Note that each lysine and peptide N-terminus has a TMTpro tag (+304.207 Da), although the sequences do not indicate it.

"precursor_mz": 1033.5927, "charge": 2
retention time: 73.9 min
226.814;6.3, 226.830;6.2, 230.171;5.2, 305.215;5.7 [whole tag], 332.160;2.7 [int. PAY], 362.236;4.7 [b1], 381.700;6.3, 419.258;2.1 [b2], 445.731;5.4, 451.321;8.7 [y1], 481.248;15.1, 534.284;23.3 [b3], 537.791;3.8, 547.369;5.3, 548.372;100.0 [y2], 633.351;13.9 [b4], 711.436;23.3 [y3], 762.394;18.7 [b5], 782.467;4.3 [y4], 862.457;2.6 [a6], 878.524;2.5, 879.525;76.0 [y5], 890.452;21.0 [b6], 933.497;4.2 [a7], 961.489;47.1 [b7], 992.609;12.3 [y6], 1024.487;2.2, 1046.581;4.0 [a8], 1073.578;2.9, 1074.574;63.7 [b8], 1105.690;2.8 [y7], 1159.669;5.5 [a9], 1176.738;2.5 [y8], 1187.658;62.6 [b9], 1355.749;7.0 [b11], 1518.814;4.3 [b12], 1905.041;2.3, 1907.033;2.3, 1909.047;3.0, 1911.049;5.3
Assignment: GGDVEQALLPAYPK
Chance of being right: 99%
Formula: C82[13C]14H154N18[15N]4O27
Precursor mass error: +0.2 ppm
Backbone bonds with an ion: 13 of 13
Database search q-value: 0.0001
Observed mass: 2065.171 Da

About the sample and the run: The sample was digested using trypsin. Which instrument? Orbitrap Fusion Lumos.